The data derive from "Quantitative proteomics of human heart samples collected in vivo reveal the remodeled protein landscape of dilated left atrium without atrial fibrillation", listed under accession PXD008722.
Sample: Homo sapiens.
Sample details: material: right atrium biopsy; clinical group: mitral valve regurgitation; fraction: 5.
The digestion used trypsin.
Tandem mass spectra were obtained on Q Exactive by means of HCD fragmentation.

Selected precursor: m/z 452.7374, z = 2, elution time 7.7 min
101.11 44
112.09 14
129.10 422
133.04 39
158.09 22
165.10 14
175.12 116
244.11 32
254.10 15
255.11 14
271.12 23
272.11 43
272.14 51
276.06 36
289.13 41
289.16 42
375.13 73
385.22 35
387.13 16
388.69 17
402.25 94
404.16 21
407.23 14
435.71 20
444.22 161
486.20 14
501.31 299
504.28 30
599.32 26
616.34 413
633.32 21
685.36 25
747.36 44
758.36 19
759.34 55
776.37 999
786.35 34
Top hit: KC(cam)DVLNR (prob. 99%)
Mods: carbamidomethylation on C2
Calculated mass: 903.4596 Da
Mass error: +0.7 ppm
Backbone bonds with an ion: 6 of 6
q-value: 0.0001
Neutral mass: 903.460 Da
Order not fixed by the main ion series: none
Peaks accounted for:
* 175.12 = y1 +R
* 289.16 = y2 +N
* 402.25 = y3 +L
* 501.31 = y4 +V
* 616.34 = y5 +D
* 776.37 = y6 +C(cam)
* 388.69 = y6++
* 289.13 = b2 +KC(cam)
* 404.16 = b3 +D
* 158.09 = y1-NH3
* 272.14 = y2-NH3
* 385.22 = y3-NH3
* 599.32 = y5-NH3
* 758.36 = y6-H2O
* 759.34 = y6-NH3
* 271.12 = b2-H2O
* 272.11 = b2-NH3
* 387.13 = b3-NH3
* 486.20 = b4-NH3
* 101.11 = a1
* 444.22 = precursor-NH3++
* 276.06 = int(C(cam)D)
* 375.13 = int(C(cam)DV)
* 112.09 = imm R-NH3
* 133.04 = imm C(cam)